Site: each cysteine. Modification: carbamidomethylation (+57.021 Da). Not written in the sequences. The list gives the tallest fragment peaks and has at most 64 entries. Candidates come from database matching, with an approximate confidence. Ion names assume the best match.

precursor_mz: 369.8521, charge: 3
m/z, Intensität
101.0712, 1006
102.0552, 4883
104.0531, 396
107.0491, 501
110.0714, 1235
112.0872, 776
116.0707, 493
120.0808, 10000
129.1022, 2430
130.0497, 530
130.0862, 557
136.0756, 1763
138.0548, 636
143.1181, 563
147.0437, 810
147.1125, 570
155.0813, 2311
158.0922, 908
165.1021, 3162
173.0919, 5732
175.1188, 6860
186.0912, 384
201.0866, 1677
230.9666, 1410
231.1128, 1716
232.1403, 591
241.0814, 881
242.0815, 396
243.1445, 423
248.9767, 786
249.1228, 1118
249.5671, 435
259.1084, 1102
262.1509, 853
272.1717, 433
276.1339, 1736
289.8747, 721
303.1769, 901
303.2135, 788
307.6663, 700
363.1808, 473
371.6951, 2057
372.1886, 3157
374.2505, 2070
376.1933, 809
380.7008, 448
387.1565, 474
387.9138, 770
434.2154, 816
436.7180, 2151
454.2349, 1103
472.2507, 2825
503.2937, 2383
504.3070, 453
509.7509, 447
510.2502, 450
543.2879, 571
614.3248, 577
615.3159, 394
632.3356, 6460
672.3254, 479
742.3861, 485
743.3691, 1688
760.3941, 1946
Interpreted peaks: 101.07 is immonium Q; 102.06 is immonium E; 112.09 is immonium R-17; 120.08 is immonium F; 158.09 is y1-17; 173.09 is a2; 175.12 is y1; 201.09 is b2; 243.14 is y4-18^2+; 276.13 is internal FQ; 303.21 is y2; 307.67 is y5-18^2+; 371.70 is y6-18^2+; 372.19 is y6-17^2+; 374.25 is y3; 380.70 is y6^2+; 454.23 is y7^2+; 503.29 is y4; 509.75 is y8-18^2+; 510.25 is y8-18^2+ 13C; 614.32 is y5-18; 632.34 is y5; 742.39 is y6-18; 743.37 is y6-17; 760.39 is y6
Ranked matches:
- AEFQEEAKR [confident, 99%]
Modified residues: none
Chemical formula: C47H74N14O17
Source protein: Desmoplakin (DSP, P15924)
Location: 1332-1340

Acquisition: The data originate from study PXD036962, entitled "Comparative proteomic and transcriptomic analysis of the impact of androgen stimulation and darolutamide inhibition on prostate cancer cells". Species: Homo sapiens. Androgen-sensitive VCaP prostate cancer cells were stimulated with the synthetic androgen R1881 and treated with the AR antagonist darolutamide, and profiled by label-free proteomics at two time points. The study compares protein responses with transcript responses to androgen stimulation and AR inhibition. Digestion was done with trypsin. Recorded with HCD fragmentation (instrument: Q Exactive Plus).